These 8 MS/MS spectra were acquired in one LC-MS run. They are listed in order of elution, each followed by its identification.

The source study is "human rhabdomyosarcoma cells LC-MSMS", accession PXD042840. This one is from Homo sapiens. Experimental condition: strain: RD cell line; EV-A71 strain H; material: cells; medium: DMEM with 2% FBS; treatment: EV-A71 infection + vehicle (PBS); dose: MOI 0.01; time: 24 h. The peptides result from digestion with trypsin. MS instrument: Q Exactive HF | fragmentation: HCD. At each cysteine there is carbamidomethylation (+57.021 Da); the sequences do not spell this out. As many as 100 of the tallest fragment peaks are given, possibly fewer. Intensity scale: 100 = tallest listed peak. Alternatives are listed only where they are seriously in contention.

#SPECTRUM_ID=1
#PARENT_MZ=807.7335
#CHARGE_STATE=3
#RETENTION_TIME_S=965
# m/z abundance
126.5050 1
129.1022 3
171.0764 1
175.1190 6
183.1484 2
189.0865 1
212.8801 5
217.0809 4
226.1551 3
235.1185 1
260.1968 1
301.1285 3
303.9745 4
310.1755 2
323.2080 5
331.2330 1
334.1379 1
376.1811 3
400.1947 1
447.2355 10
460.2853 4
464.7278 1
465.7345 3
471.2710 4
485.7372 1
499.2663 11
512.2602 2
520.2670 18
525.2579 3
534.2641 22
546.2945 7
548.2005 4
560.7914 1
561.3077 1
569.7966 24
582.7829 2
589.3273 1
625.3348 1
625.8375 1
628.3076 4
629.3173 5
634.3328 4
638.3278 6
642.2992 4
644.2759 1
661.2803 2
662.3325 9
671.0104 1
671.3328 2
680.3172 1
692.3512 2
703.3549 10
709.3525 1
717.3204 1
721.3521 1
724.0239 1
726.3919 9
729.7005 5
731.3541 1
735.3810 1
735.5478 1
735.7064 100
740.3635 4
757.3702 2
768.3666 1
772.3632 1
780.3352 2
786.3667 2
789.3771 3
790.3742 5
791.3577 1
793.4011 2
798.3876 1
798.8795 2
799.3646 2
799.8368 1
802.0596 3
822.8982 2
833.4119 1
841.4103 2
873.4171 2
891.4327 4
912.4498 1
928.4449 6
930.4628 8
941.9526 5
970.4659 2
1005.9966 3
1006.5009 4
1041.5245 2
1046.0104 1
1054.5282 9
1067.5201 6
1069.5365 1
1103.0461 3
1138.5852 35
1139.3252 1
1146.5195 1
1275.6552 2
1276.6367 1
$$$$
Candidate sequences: {"TDPPKTHMTHHPISDHEATLR": "near certain"}
Modified residues: none; Elemental formula: C103H161N33O33S; Calculated monoisotopic mass: 2420.1655 Da; Matched intensity: 56%; Protein's organism: Homo sapiens; Order not shown by the fragments: T1-D2, T9-H10, A18-L20
Marked peaks:
  735.7064 y19 3+
  1138.5852 y10
  569.7966 y10 2+
  703.3549 y18 3+
  1054.5282 y18 2+
  726.3919 y6
  928.4449 y8
  638.3278 y11 2+
  175.1190 y1
  323.2080 int(PPK)
  941.9526 y16 2+
  629.3173 y11-H2O 2+
  460.2853 y4
  891.4327 y15 2+
  1006.5009 y17 2+ M+1
  642.2992 b11 2+
  217.0809 b2
  1103.0461 y19 2+
  802.0596 p-NH3 3+
  1005.9966 y17 2+
  1041.5245 y9
  822.8982 y14 2+
  512.2602 y9-H2O 2+
  757.3702 y13 2+
  1275.6552 y11
  841.4103 y7
  692.3512 int(PPKTHM)
  464.7278 y8 2+
  189.0865 a2
  709.3525 y6-NH3
  560.7914 y10-H2O 2+
  589.3273 y5
  1146.5195 b10
  1046.0104 y18-NH3 2+

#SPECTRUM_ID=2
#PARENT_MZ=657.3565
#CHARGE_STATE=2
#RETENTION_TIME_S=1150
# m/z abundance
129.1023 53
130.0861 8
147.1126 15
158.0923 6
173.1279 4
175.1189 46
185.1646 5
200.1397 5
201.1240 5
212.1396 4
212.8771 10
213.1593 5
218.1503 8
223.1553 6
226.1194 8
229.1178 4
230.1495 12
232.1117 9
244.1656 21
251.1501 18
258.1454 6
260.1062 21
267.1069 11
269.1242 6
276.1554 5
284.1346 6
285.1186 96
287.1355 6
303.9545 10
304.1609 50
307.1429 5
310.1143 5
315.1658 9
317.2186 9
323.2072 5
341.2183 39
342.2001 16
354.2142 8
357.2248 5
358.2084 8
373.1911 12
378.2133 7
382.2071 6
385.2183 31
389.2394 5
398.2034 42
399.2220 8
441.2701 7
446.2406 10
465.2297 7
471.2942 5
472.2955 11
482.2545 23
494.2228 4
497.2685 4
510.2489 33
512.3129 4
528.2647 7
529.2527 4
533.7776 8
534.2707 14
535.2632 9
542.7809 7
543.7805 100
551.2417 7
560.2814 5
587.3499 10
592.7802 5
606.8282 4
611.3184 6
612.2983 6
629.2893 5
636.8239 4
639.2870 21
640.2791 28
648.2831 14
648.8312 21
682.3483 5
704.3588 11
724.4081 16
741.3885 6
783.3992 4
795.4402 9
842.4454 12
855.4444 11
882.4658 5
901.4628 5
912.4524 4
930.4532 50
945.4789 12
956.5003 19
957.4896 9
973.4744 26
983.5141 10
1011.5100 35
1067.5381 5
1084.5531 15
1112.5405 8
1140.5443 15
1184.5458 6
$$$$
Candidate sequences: {"TKQTMHGILER": "near certain"}
Modified residues: none; Elemental formula: C55H96N18O17S; Calculated monoisotopic mass: 1312.6922 Da; Matched intensity: 17%; Protein's organism: Homo sapiens; Order not shown by the fragments: G7-L9
Marked peaks:
  304.1609 y2
  175.1189 y1
  956.5003 y8
  724.4081 y6
  1084.5531 y9
  534.2707 y9-NH3 2+
  230.1495 b2
  855.4444 y7
  587.3499 y5
  358.2084 b3
  533.7776 y9-H2O 2+
  542.7809 y9 2+
  287.1355 y2-NH3
  158.0923 y1-NH3
  212.1396 b2-H2O
  512.3129 y4-H2O
  606.8282 y10 2+

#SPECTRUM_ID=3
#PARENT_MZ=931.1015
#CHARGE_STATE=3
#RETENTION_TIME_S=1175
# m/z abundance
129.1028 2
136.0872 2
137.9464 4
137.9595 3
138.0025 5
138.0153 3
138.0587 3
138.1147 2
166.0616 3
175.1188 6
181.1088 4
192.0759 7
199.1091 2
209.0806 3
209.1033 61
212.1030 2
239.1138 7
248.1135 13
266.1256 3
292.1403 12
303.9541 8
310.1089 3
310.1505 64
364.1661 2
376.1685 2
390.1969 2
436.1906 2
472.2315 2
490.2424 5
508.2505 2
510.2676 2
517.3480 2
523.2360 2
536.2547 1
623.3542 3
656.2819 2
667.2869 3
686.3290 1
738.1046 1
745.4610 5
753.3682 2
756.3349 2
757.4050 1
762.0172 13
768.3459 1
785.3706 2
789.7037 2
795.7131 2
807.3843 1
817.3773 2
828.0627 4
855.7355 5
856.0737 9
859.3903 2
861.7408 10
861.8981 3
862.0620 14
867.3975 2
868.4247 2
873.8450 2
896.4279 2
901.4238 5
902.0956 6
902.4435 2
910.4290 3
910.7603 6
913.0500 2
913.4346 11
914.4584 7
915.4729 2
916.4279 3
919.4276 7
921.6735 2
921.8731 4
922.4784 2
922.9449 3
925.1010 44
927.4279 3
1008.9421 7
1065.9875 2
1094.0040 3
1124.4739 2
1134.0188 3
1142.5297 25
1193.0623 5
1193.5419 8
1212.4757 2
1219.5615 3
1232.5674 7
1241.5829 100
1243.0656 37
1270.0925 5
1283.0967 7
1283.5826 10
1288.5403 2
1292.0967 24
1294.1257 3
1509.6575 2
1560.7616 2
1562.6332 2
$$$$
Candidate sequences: {"AHTPTPGIYMGRPTHSGGGGGGGGGGGGGGGGR": "very likely"}
Modified residues: none; Elemental formula: C113H175N43O39S; Calculated monoisotopic mass: 2790.2753 Da; Matched intensity: 64%; Protein's organism: Homo sapiens; Order not shown by the fragments: A1-H2, G7-I8, G11-R12, P13-T14, H15-G20
Marked peaks:
  1241.5829 y30 2+
  310.1505 b3
  209.1033 b2
  925.1010 p-H2O 3+
  1243.0656 b30-H2O 2+
  1142.5297 y28 2+
  1292.0967 y31 2+
  292.1403 b3-H2O
  1283.5826 y31-NH3 2+
  861.7408 y31 3+
  1008.9421 y25 2+
  1283.0967 y31-H2O 2+
  1232.5674 y30-H2O 2+
  239.1138 int(HT)
  175.1188 y1
  901.4238 b18-NH3 2+
  490.2424 b5-H2O
  1193.0623 y29 2+
  181.1088 a2
  1094.0040 y27 2+
  861.8981 y23 2+
  1134.0188 y28-NH3 2+
  927.4279 y24 2+
  1509.6575 y21
  656.2819 y19 2+
  859.3903 y13
  199.1091 int(TP)
  508.2505 b5
  757.4050 b8-H2O

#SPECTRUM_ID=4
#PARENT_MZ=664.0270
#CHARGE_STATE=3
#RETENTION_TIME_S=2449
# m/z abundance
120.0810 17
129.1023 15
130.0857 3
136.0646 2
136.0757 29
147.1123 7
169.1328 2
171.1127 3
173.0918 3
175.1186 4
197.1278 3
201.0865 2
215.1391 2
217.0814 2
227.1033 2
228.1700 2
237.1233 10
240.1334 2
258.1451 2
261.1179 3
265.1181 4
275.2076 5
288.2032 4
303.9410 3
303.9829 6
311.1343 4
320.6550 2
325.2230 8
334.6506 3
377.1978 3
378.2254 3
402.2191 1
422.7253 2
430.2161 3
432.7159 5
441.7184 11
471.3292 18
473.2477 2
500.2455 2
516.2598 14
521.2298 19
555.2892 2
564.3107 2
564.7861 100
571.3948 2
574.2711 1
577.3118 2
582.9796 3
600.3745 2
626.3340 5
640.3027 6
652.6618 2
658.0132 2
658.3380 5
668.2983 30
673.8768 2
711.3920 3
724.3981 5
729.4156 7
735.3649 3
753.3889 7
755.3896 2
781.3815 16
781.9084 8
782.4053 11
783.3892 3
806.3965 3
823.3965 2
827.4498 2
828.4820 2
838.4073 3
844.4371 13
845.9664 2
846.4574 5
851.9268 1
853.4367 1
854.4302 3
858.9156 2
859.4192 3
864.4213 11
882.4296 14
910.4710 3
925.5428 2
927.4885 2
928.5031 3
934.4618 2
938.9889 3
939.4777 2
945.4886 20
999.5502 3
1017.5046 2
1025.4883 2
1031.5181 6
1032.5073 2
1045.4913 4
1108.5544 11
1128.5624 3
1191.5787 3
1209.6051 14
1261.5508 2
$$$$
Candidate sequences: {"LGEKDTSLYRPALEELR": "very likely"}
Modified residues: none; Elemental formula: C87H144N24O29; Calculated monoisotopic mass: 1989.0531 Da; Matched intensity: 16%; Protein's organism: Homo sapiens; Order not shown by the fragments: S7-L8, Y9-R10, P11-E15
Marked peaks:
  136.0757 immonium Y
  844.4371 b8
  782.4053 y13 2+ M+1
  781.9084 y13 2+
  658.3380 p-NH3 3+
  724.3981 y12 2+
  288.2032 y2
  175.1186 y1
  938.9889 y16 2+
  910.4710 y15 2+
  171.1127 b2
  845.9664 y14 2+
  564.3107 y14 3+
  422.7253 b8 2+
  673.8768 y11 2+
  827.4498 y7
  658.0132 p-H2O 3+
  851.9268 b15 2+
Looks chimeric with: RGFCFITYTDEEPVKK, charge 3, m/z 664.00; its peaks: y1 147.1123, y2 275.2076, y4 471.3292, b4 521.2298, y5 600.3745, b5 668.2983, y6 729.4156, b6 781.3815, b7 882.4296, y8 945.4886, b8 1045.4913, y9 1108.5544, y10 1209.6051

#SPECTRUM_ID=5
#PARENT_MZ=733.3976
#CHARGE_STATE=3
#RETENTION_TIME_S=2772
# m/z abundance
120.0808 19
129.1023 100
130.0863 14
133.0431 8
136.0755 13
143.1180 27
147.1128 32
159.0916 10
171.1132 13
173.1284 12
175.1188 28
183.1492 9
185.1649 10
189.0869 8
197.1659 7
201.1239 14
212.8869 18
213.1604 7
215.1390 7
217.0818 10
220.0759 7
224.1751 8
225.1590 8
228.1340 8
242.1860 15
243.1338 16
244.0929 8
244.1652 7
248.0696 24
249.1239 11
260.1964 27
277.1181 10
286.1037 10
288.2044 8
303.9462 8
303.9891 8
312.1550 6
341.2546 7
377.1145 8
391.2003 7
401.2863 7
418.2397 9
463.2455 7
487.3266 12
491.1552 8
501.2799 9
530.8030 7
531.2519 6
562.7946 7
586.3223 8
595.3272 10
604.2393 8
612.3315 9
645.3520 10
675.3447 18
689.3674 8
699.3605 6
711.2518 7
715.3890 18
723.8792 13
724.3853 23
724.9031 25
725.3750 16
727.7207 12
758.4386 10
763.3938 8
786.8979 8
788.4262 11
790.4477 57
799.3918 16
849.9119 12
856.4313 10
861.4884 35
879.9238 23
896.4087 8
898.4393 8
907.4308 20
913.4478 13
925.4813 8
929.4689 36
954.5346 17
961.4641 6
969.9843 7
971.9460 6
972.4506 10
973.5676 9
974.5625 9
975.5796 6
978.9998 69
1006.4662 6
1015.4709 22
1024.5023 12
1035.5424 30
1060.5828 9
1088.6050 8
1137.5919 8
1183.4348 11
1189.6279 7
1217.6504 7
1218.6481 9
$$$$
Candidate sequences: {"KLVVADREEVEQEADNILK": "near certain"}
Modified residues: none; Elemental formula: C94H160N26O34; Calculated monoisotopic mass: 2197.1590 Da; Matched intensity: 32%; Protein's organism: Homo sapiens; Order not shown by the fragments: A5-D6, R7-E13, A14-D15
Marked peaks:
  129.1023 y1-H2O
  978.9998 y17 2+
  929.4689 y16 2+
  147.1128 y1
  1035.5424 y18 2+
  260.1964 y2
  879.9238 y15 2+
  242.1860 b2
  130.0863 y1-NH3
  913.4478 b16 2+
  727.7207 p-NH3 3+
  487.3266 y4
  856.4313 b15 2+
  225.1590 b2-NH3
  763.3938 b13 2+
  786.8979 y13 2+
  224.1751 b2-H2O
  341.2546 b3
  969.9843 b17 2+
  244.1652 y4 2+
  961.4641 b17-NH3 2+
Looks chimeric with: SCENLAPFNTALK, charge 2, m/z 732.87; its peaks: b2 248.0696, b3 377.1145, b4 491.1552, b5 604.2393, y7 790.4477, y8 861.4884, y9 974.5625, y10 1088.6050, y11 1217.6504

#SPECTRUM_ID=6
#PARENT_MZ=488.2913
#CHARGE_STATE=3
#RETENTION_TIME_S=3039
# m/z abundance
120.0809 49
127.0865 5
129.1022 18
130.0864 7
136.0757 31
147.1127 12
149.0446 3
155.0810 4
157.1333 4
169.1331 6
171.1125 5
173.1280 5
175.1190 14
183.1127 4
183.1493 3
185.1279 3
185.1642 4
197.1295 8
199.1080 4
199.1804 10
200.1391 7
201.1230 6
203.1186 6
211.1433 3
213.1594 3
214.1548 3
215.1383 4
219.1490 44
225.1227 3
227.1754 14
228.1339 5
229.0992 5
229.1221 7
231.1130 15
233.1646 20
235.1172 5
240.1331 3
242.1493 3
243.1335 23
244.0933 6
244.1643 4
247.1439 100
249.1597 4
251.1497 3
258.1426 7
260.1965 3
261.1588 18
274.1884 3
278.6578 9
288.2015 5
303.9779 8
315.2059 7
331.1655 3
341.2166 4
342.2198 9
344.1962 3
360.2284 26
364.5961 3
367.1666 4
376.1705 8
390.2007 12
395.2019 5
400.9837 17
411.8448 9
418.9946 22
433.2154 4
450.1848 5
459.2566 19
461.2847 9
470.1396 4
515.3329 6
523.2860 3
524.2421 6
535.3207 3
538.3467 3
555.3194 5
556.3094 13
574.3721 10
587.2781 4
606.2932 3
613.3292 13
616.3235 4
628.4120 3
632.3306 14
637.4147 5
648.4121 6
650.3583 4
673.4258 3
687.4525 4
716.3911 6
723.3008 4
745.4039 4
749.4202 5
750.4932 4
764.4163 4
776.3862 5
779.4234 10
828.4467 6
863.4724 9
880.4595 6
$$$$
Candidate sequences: {"LPHLLLYGPPGTGK": "very likely"}
Modified residues: none; Elemental formula: C70H111N17O17; Calculated monoisotopic mass: 1461.8344 Da; Matched intensity: 18%; Protein's organism: Homo sapiens; Order not shown by the fragments: L1-P2, H3-L4, P10-G13
Marked peaks:
  136.0757 immonium Y
  459.2566 y5
  129.1022 y1-H2O
  613.3292 y7
  556.3094 y6
  147.1127 y1
  574.3721 b5
  461.2847 b4
  278.6578 y6 2+
  130.0864 y1-NH3
  776.3862 y8
  687.4525 b6
  344.1962 y4-H2O
  211.1433 b2
  183.1493 a2

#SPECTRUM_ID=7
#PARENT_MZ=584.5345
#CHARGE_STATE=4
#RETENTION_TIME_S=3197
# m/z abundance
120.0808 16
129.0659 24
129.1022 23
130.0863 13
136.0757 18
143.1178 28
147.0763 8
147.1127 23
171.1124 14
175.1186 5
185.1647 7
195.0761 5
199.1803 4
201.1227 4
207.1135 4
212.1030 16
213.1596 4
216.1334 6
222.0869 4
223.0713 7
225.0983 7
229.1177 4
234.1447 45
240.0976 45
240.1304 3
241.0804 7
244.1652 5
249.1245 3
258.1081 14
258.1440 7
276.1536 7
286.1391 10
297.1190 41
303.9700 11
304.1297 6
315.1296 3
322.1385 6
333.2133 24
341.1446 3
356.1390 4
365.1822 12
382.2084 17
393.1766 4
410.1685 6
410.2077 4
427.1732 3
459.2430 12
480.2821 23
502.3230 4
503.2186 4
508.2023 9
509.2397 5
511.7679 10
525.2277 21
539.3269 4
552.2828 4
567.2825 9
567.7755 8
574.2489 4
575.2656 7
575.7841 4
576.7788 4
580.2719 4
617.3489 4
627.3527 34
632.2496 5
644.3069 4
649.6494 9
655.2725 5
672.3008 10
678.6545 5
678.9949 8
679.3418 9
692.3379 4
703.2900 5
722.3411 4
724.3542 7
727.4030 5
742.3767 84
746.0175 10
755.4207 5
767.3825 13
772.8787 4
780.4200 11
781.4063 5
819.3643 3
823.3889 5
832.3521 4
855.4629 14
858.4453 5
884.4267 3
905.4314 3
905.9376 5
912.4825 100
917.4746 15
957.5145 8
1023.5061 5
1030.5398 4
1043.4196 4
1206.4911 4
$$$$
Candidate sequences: {"VAMSHFEPNEYIHYDLLEK": "near certain"}
Modified residues: none; Elemental formula: C107H155N25O32S; Calculated monoisotopic mass: 2334.0991 Da; Matched intensity: 25%; Protein's organism: Homo sapiens; Order not shown by the fragments: F6-E7, P8-Y11
Marked peaks:
  143.1178 a2
  129.1022 y1-H2O
  147.1127 y1
  136.0757 immonium Y
  120.0808 immonium F
  917.4746 y7
  171.1124 b2
  767.3825 y12 2+
  130.0863 y1-NH3
  459.2430 y7 2+
  780.4200 y6
  746.0175 y18 3+
  649.6494 y15 3+
  678.9949 y16 3+ M+1
  258.1440 y2-H2O
  276.1536 y2
  905.9376 y14 2+ M+1
  823.3889 y13-NH3 2+
  678.6545 y16 3+
  356.1390 int(MSH)
  1030.5398 y8
  617.3489 y5
  502.3230 y4
  722.3411 y17 3+
  580.2719 p-NH3 4+
  341.1446 int(EPN)
  905.4314 y14 2+
  427.1732 int(AMSH)

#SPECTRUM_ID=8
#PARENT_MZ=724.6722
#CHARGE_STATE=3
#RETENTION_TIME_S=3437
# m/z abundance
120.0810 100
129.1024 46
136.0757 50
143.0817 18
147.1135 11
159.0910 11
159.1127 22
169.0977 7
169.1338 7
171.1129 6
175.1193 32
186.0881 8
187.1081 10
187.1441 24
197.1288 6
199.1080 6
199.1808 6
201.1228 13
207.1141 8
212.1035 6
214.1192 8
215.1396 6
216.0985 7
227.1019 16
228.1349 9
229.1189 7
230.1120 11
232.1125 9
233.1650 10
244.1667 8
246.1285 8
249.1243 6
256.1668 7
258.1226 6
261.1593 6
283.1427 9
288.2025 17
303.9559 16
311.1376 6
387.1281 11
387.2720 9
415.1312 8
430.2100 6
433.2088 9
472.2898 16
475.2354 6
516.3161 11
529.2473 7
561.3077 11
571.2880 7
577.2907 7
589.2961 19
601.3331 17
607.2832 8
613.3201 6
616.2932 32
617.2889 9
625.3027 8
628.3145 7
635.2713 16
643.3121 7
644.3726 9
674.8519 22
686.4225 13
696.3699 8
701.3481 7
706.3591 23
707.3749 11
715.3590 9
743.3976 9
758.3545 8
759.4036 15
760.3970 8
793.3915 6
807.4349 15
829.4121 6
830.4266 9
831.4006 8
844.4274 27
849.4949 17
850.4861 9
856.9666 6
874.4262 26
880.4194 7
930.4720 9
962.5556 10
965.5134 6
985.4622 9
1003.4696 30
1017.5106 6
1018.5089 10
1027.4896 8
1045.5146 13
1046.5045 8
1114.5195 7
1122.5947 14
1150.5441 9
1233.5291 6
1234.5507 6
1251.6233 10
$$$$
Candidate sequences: {"SVTQMVMGSTFEDDQEVIR": "near certain"}
Modified residues: none; Elemental formula: C90H146N24O34S2; Calculated monoisotopic mass: 2170.9875 Da; Matched intensity: 27%; Protein's organism: Homo sapiens; Order not shown by the fragments: S1-V2, T3-T10
Marked peaks:
  120.0810 immonium F
  175.1193 y1
  1003.4696 y8
  874.4262 y7
  159.1127 a2
  288.2025 y2
  759.4036 y6
  516.3161 y4
  187.1081 b2
  1150.5441 y9
  387.2720 y3
  985.4622 y8-H2O
  617.2889 y10-H2O 2+
  644.3726 y5
  628.3145 b6-H2O
  529.2473 b5-H2O
  169.0977 b2-H2O
  1234.5507 y10-NH3